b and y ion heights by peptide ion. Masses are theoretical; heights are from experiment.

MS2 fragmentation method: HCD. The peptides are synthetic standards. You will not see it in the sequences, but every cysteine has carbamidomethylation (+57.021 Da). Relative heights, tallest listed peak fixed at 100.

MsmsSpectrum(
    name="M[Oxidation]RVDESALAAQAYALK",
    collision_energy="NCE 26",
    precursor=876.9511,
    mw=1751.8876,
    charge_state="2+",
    peakList=[(147.113, 28, "y1"), (260.197, 42, "y2"), (331.234, 35, "y3"), (459.721, 7, "b8^2"), (494.297, 26, "y4"), (495.240, 28, "b9^2"), (518.239, 35, "b4"), (530.758, 37, "b10^2"), (565.334, 10, "y5"), (594.788, 37, "b11^2"), (630.306, 100, "b12^2"), (647.282, 9, "b5"), (693.393, 10, "y6"), (711.838, 36, "b13^2"), (747.356, 35, "b14^2"), (764.430, 9, "y7"), (835.467, 9, "y8"), (918.435, 33, "b8"), (989.472, 18, "b9"), (1060.509, 26, "b10"), (1106.620, 7, "y11"), (1188.568, 17, "b11"), (1235.663, 22, "y12"), (1259.605, 24, "b12"), (1422.668, 10, "b13"), (1493.705, 9, "b14"), (1606.789, 19, "b15")]
)

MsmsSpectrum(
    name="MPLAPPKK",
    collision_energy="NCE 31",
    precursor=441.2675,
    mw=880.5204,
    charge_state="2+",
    peakList=[(147.113, 13, "y1"), (229.101, 7, "b2"), (235.160, 2, "y4^2"), (275.208, 3, "y2"), (342.185, 17, "b3"), (372.261, 12, "y3"), (375.747, 59, "y7^2"), (413.222, 6, "b4"), (469.313, 100, "y4"), (540.350, 45, "y5"), (653.434, 29, "y6"), (750.487, 46, "y7")]
)

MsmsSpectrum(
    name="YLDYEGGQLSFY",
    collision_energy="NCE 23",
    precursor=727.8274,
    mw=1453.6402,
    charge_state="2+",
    peakList=[(182.081, 96, "y1"), (277.155, 17, "b2"), (329.150, 100, "y2"), (392.182, 17, "b3"), (416.182, 25, "y3"), (529.266, 16, "y4"), (555.245, 30, "b4"), (657.324, 3, "y5"), (684.288, 27, "b5"), (714.346, 5, "y6"), (741.309, 6, "b6"), (771.367, 14, "y7"), (798.330, 8, "b7"), (900.410, 10, "y8"), (926.389, 39, "b8"), (1039.473, 50, "b9"), (1063.473, 5, "y9"), (1126.505, 56, "b10"), (1273.573, 25, "b11")]
)

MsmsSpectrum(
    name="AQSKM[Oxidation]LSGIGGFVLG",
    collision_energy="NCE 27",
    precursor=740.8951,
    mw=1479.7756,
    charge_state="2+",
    peakList=[(189.123, 45, "y2"), (200.103, 30, "b2"), (287.135, 6, "b3"), (288.192, 15, "y3"), (410.205, 1, "b8^2"), (415.230, 3, "b4"), (435.260, 3, "y4"), (466.747, 8, "b9^2"), (492.282, 2, "y5"), (495.258, 9, "b10^2"), (523.769, 63, "b11^2"), (549.303, 7, "y6"), (562.265, 7, "b5"), (597.303, 100, "b12^2"), (646.837, 65, "b13^2"), (662.387, 3, "y7"), (675.349, 19, "b6"), (703.379, 15, "b14^2"), (705.376, 3, "y14^2"), (719.409, 4, "y8"), (762.381, 14, "b7"), (806.441, 4, "y9"), (819.403, 8, "b8"), (919.525, 2, "y10"), (932.487, 42, "b9"), (989.508, 9, "b10"), (1046.530, 37, "b11"), (1066.560, 2, "y11"), (1193.598, 50, "b12"), (1281.687, 8, "y13"), (1292.667, 23, "b13")]
)

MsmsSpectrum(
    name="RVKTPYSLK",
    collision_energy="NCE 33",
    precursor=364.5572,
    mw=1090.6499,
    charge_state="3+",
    peakList=[(147.113, 57, "y1"), (192.640, 3, "b3^2"), (243.163, 35, "b4^2"), (256.177, 34, "b2"), (260.197, 26, "y2"), (291.690, 5, "b5^2"), (304.176, 39, "y5^2"), (347.229, 62, "y3"), (373.221, 3, "b6^2"), (384.272, 100, "b3"), (416.737, 2, "b7^2"), (485.319, 11, "b4"), (510.292, 55, "y4"), (607.345, 50, "y5"), (708.393, 2, "y6"), (832.468, 2, "b7")]
)

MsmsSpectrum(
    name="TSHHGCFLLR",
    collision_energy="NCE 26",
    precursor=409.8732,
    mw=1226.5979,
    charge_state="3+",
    peakList=[(175.119, 41, "y1"), (189.087, 16, "b2"), (201.147, 5, "y3^2"), (232.106, 2, "b4^2"), (260.617, 3, "b5^2"), (274.681, 7, "y4^2"), (288.203, 99, "y2"), (326.146, 8, "b3"), (340.632, 21, "b6^2"), (354.697, 4, "y5^2"), (401.287, 94, "y3"), (414.166, 11, "b7^2"), (451.737, 100, "y7^2"), (520.266, 85, "y8^2"), (548.355, 84, "y4"), (563.782, 91, "y9^2"), (680.257, 15, "b6"), (708.386, 22, "y5"), (765.408, 82, "y6"), (827.325, 9, "b7"), (902.466, 48, "y7"), (940.409, 3, "b8")]
)

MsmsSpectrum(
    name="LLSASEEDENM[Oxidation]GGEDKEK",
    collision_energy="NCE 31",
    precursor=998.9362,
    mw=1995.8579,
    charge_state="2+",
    peakList=[(147.113, 16, "y1"), (227.175, 86, "b2"), (276.155, 34, "y2"), (314.207, 48, "b3"), (404.250, 50, "y3"), (519.277, 32, "y4"), (601.319, 16, "b6"), (634.259, 18, "y11^2"), (705.341, 21, "y6"), (762.363, 75, "y7"), (806.818, 57, "y14^2"), (842.336, 48, "y15^2"), (845.389, 29, "b8"), (885.852, 100, "y16^2"), (942.394, 32, "y17^2"), (1023.441, 18, "y9"), (1088.474, 25, "b10"), (1152.484, 38, "y10"), (1267.511, 30, "y11"), (1396.553, 45, "y12"), (1525.596, 41, "y13"), (1612.628, 46, "y14"), (1770.697, 38, "y16")]
)

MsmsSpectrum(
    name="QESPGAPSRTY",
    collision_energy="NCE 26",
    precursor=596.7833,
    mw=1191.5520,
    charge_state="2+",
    peakList=[(182.081, 3, "y1"), (258.108, 31, "b2"), (283.129, 1, "y2"), (312.161, 2, "y5^2"), (345.140, 25, "b3"), (424.717, 54, "y8^2"), (468.233, 20, "y9^2"), (506.246, 6, "b10^2"), (526.262, 2, "y4"), (570.252, 10, "b6"), (623.315, 100, "y5"), (694.352, 7, "y6"), (751.373, 11, "y7"), (848.426, 58, "y8"), (935.458, 35, "y9"), (1011.485, 1, "b10"), (1064.501, 2, "y10")]
)

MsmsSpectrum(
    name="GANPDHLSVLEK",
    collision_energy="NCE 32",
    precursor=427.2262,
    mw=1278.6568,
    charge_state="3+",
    peakList=[(129.066, 80, "b2"), (147.113, 67, "y1"), (243.109, 10, "b3"), (276.155, 40, "y2"), (389.239, 40, "y3"), (413.245, 48, "y7^2"), (470.759, 27, "y8^2"), (488.308, 20, "y4"), (519.285, 100, "y9^2"), (575.340, 60, "y5"), (576.306, 30, "y10^2"), (688.424, 45, "y6"), (825.483, 58, "y7"), (940.510, 20, "y8")]
)

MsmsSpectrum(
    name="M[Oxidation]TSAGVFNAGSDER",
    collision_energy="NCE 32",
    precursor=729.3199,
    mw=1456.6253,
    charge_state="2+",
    peakList=[(175.119, 14, "y1"), (249.090, 61, "b2"), (304.162, 53, "y2"), (336.122, 8, "b3"), (407.159, 3, "b4"), (419.188, 3, "y3"), (464.181, 6, "b5"), (506.221, 4, "y4"), (563.249, 28, "b6"), (634.279, 26, "y6"), (710.318, 1, "b7"), (748.322, 38, "y7"), (895.398, 100, "b9"), (994.459, 21, "y9"), (1051.480, 76, "y10"), (1122.517, 44, "y11"), (1209.549, 52, "y12"), (1310.597, 8, "y13")]
)

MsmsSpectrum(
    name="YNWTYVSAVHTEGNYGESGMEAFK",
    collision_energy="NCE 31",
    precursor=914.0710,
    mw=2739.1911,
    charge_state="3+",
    peakList=[(147.113, 22, "y1"), (278.114, 100, "b2"), (294.181, 35, "y2"), (365.218, 21, "y3"), (464.193, 14, "b3"), (494.261, 25, "y4"), (565.241, 6, "b4"), (625.301, 5, "y5"), (682.323, 15, "y6"), (769.355, 28, "y7"), (828.852, 31, "y15^2"), (878.386, 9, "y16^2"), (898.398, 5, "y8"), (913.904, 4, "y17^2"), (955.419, 29, "y9"), (957.420, 22, "y18^2"), (1006.955, 11, "y19^2"), (1088.486, 13, "y20^2"), (1118.482, 10, "y10"), (1139.010, 16, "y21^2"), (1232.050, 5, "y22^2"), (1232.525, 10, "y11"), (1289.547, 27, "y12"), (1418.589, 15, "y13"), (1519.637, 32, "y14"), (1656.696, 15, "y15"), (1755.764, 6, "y16")]
)

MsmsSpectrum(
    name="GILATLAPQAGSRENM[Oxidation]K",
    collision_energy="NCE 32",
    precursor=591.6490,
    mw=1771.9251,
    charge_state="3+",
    peakList=[(147.113, 6, "y1"), (171.113, 23, "b2"), (284.197, 29, "b3"), (294.148, 1, "y2"), (355.234, 5, "b4"), (408.191, 1, "y3"), (456.282, 3, "b5"), (518.746, 4, "y9^2"), (567.272, 100, "y10^2"), (602.791, 50, "y11^2"), (659.333, 21, "y12^2"), (693.335, 2, "y5"), (709.856, 33, "y13^2"), (745.375, 27, "y14^2"), (780.367, 3, "y6"), (801.917, 12, "y15^2"), (837.388, 9, "y7"), (908.425, 11, "y8"), (1036.484, 4, "y9"), (1133.537, 31, "y10"), (1204.574, 5, "y11")]
)